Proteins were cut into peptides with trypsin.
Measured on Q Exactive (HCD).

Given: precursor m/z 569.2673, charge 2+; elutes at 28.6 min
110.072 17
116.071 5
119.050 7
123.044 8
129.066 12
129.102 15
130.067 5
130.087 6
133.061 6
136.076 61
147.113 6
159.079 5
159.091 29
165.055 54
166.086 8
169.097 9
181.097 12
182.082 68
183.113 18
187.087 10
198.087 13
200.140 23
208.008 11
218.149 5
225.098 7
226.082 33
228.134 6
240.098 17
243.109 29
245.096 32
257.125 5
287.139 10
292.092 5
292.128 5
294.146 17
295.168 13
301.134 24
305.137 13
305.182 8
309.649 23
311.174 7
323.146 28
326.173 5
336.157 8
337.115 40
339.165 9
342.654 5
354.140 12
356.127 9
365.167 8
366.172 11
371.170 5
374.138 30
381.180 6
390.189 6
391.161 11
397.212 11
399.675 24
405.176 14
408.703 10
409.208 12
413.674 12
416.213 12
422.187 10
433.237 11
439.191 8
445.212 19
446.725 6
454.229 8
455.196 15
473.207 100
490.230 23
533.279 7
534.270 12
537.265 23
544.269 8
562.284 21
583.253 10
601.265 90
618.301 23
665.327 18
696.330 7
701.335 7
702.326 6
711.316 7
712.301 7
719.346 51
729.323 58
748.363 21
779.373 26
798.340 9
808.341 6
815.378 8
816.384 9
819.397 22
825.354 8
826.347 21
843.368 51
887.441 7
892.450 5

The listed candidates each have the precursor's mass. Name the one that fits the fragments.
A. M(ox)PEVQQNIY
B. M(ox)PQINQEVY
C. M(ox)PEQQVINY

Answer: A
Matched b and y ions: 11 for A, 2 for B and 5 for C.

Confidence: 0.99
Assigned peaks:
  473.207 b4
  601.265 b5
  182.082 y1
  136.076 imm Y
  729.323 b6
  843.368 b7
  245.096 b2
  374.138 b3
  779.373 b7-CH4SO
  537.265 y4
  826.347 b7-NH3
  445.212 a4
  665.327 y5
  455.196 b4-H2O
  295.168 y2
  181.097 b2-CH4SO
  409.208 y3
  583.253 b5-H2O
  356.127 b3-H2O
  825.354 b7-H2O
  815.378 a7
  454.229 int. PEVQ
  701.335 a6
  712.301 b6-NH3
  711.316 b6-H2O
  696.330 int. PEVQQN
  371.170 int. QQN
  326.173 int. PEV
  892.450 b8-CH4SO